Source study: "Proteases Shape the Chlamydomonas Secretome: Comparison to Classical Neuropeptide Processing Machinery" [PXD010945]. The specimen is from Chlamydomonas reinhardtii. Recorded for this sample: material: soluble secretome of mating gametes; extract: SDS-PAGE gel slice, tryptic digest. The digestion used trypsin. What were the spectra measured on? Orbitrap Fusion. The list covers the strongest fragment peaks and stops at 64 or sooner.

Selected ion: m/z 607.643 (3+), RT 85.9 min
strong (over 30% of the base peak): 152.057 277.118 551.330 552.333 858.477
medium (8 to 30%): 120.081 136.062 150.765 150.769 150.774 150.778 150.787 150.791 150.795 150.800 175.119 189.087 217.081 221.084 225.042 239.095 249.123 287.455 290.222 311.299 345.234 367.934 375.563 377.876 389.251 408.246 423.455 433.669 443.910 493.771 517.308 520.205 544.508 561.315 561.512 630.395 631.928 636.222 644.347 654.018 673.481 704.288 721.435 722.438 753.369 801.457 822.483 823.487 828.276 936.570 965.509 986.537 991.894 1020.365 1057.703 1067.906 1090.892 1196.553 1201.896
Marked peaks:
858.477: y8
120.081: Imm-F
175.119: y1
986.537: y9
389.251: y3
189.087: a2
217.081: b2
801.457: y7
517.308: y4
704.288: b7-H2O
493.771: y9++
630.395: y5
Best match: SEGFETAIQGGNLQTLR [0.99]
Modifications: none
Formula: C77H125N23O28
Monoisotopic mass: 1819.9064 Da
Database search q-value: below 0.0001
From protein: Uncharacterized protein (CHLRE_12g522450v5, A8J5T5)
Location: 434-450
Organism: Chlamydomonas reinhardtii
Measured neutral mass: 1819.907 Da
Order taken from the database: S1-E2, G3-I8, G11-N12, T15-L16